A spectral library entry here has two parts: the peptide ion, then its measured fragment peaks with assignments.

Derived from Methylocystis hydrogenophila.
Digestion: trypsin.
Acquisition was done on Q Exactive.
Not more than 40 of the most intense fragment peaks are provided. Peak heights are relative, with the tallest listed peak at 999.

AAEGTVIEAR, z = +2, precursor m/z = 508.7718
72.081 163 imm V
84.045 97 imm E-H2O
84.081 68
86.097 182 imm L/I
88.040 58
102.055 355 imm E
110.072 66
115.087 867 a2+
129.102 94
143.082 999 b2+
147.113 92
173.092 112 internal AE-CO
175.119 244 y1+
201.087 167 internal AE
230.077 64
246.156 415 y2+
270.109 69
272.123 91 b3+
323.171 178
341.184 102
351.167 75
364.208 80 y7-H2O++
369.177 112
371.241 63
375.199 380 y3+
412.180 81 b5-H2O+
419.727 59
452.717 286
464.250 63 y9-H2O++
488.283 689 y4+
500.782 82
574.321 69
587.352 412 y5+
647.354 62
688.399 288 y6+
727.411 146 y7-H2O+
745.420 851 y7+
807.374 64
856.454 228 y8-H2O+
874.463 523 y8+
Confidence: 99%

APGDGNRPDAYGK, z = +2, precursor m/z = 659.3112
101.071 30
110.072 69
129.102 290 y1-H2O+
130.086 85 y1-NH3+
136.076 33 imm Y
141.102 213 a2+
147.113 224 y1+
169.097 89 b2+
175.119 33
186.124 105 y2-H2O+
204.134 319 y2+
234.146 39
270.109 88 internal PGD
341.146 83 b4+
367.197 82 y3+
438.234 207 y4+
489.242 208 y9++
508.235 91
559.743 29
562.230 28
575.270 138 y11++
614.790 84 y12-H2O++
615.279 48 y12-NH3++
619.249 135
623.689 37
623.794 999 y12++
641.796 74
650.318 189 y6+
650.803 142 precursor-NH3++
678.284 29
809.343 31
880.391 225 b9+
951.422 116 b10+
977.479 151 y9+
1086.493 41 a11+
1092.522 30
1114.481 179 b11+
1149.533 195 y11+
1150.520 81
1171.514 104 b12+
Confidence: 99%

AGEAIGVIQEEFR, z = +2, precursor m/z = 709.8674
102.057 55
129.068 106
157.137 42
173.132 85
175.122 80
187.075 52
187.148 101
201.091 131
201.127 101
215.143 44
229.122 55
242.150 48 internal IQ
258.108 335 b3+
301.151 49 a4+
322.187 58 y2+
326.171 46
329.146 428 b4+
383.192 42
397.207 61
414.236 123
552.277 41
580.269 48 y4+
695.336 62
716.376 121
731.371 47
736.362 52
802.404 42
803.405 67 y6-H2O+
807.399 114
821.414 335 y6+
920.484 145 y7+
930.513 53
935.460 70
977.504 999 y8+
1006.495 56
1024.498 64
1076.504 42
1090.588 215 y9+
1161.628 67 y10+
1203.605 67
Confidence: 99%

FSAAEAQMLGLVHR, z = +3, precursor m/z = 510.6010
110.072 80 imm H
115.087 55 internal AA-CO
120.081 999 imm F
129.102 52
143.082 74 internal AA
157.134 74
159.076 73 internal SA
159.092 53
162.091 91
169.134 70
171.113 52 internal LG
175.119 192 y1+
177.102 61
197.129 44
200.103 60 internal AQ
201.087 113 internal AE
207.113 237 a2+
217.097 131 b2-H2O+
230.113 55 internal SAA
235.106 111 b2+
272.125 95 internal AAE
288.134 77 b3-H2O+
312.179 111 y2+
411.247 167 y3+
453.262 154
468.757 65 y8-NH3++
512.791 53 y9++
524.333 71 y4+
577.320 44 y10++
581.352 629 y5+
612.828 44 y11++
648.347 45 y12++
694.436 348 y6+
705.319 48 b7+
709.395 94
808.476 59
825.476 277 y7+
905.514 63
953.531 140 y8+
1024.572 85 y9+
Confidence: 99%